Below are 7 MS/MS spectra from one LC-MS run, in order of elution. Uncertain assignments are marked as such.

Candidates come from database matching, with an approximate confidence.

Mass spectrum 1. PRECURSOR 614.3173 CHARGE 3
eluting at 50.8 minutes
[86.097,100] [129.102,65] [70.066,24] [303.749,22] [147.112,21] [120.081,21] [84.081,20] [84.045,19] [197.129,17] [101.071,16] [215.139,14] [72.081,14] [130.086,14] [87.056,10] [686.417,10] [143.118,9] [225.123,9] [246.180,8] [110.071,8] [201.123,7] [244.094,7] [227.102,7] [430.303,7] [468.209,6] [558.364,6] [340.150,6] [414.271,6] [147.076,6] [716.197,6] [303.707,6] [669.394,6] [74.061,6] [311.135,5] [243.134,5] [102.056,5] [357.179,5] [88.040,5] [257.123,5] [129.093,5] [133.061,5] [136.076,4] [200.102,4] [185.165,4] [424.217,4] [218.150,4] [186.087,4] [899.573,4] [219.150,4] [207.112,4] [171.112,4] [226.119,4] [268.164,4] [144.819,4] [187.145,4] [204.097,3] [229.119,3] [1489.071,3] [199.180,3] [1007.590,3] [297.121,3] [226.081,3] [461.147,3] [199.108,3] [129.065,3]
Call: DLAQAQNADDIQQVLAK - highly likely
Matched intensity: 53%; Measured neutral mass: 1839.930 Da
Fragment annotation:
m/z 72.081: Imm-V
m/z 74.061: y1(2+)
m/z 84.045: Imm-Q-NH3
m/z 84.081: Imm-K-NH3
m/z 86.097: Imm-L/I
m/z 87.056: Imm-N
m/z 88.040: a1
m/z 101.071: Imm-Q
m/z 129.102: y1-H2O
m/z 130.086: y1-NH3
m/z 147.112: y1
m/z 201.123: a2
m/z 218.150: y2
m/z 229.119: b2
m/z 357.179: DIQ internal
m/z 430.303: y4
m/z 558.364: y5
m/z 669.394: y6-NH3
m/z 686.417: y6

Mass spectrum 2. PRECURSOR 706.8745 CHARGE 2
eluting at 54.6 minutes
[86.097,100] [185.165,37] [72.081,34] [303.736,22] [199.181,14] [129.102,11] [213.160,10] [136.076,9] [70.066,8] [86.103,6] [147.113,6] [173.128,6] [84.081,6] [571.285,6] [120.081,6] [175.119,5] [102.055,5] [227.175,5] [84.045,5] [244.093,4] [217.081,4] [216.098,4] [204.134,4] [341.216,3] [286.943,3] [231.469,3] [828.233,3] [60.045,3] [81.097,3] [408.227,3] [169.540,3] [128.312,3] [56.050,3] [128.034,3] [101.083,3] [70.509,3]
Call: LVSESNVLYFNK - less likely
Measured neutral mass: 1411.734 Da
Fragment annotation:
m/z 60.045: Imm-S
m/z 72.081: Imm-V
m/z 84.045: Imm-E-H2O
m/z 84.081: Imm-K-NH3
m/z 86.097: Imm-L/I
m/z 102.055: Imm-E
m/z 120.081: Imm-F
m/z 129.102: y1-H2O
m/z 136.076: Imm-Y
m/z 147.113: y1
m/z 185.165: a2
m/z 213.160: b2
m/z 217.081: SE internal
m/z 408.227: y3
m/z 571.285: y4

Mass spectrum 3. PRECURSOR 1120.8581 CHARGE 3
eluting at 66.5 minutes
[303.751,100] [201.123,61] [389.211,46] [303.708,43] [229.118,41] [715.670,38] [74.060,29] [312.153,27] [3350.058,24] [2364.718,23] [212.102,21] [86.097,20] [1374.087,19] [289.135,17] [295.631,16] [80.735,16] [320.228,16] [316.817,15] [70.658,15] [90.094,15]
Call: EVTPNLNAFYHDQNTLSFDNFYNQVGQGK - about even
Measured neutral mass: 3359.552 Da
Fragment annotation:
m/z 74.060: y1(2+)
m/z 86.097: Imm-L/I
m/z 201.123: a2
m/z 229.118: b2
m/z 312.153: b3-H2O
m/z 389.211: y4

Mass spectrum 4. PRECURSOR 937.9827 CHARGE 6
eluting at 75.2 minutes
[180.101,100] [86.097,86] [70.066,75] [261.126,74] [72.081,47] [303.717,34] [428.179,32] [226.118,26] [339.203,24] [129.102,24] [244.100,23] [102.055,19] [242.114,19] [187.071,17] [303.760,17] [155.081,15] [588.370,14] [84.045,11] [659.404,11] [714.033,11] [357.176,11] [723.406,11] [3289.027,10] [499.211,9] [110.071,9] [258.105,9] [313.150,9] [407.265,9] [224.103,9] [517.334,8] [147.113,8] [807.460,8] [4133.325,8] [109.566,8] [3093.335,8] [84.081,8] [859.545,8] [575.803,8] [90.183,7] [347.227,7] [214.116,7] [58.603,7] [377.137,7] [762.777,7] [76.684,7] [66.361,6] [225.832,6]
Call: unidentified
Measured neutral mass: 5621.853 Da

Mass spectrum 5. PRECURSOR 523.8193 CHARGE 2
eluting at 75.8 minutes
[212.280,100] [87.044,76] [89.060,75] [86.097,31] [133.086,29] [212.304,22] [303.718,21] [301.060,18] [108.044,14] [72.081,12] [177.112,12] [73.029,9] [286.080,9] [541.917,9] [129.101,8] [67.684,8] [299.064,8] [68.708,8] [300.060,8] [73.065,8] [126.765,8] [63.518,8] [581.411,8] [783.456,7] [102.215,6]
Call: unassigned
Measured neutral mass: 1045.624 Da

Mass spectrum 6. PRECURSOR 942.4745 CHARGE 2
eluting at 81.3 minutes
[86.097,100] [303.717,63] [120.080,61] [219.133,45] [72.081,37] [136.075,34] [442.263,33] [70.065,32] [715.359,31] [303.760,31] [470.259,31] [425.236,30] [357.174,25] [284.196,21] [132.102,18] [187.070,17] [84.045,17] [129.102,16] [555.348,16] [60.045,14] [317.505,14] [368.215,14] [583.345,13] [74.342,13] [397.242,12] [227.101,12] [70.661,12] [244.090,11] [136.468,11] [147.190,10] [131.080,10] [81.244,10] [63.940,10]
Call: unknown
Measured neutral mass: 1882.934 Da

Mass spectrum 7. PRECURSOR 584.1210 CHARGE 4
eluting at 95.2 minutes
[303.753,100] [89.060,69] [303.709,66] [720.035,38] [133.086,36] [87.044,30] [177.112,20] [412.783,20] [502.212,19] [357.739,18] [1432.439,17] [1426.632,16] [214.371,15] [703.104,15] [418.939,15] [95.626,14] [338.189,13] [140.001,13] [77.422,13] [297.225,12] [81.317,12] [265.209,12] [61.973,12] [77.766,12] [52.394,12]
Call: not identified
Measured neutral mass: 2332.455 Da

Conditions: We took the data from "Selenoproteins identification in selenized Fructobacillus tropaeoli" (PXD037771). Species of origin: Fructobacillus tropaeoli. Recorded for this sample: strain: CRL 2034; material: cell-free extract; medium: MRSf; time: 24 h growth; extract: size-exclusion chromatography selenium peak fraction, trypsin digest. Proteolysis: trypsin. Fragment spectra were generated by HCD and measured on Q Exactive HF.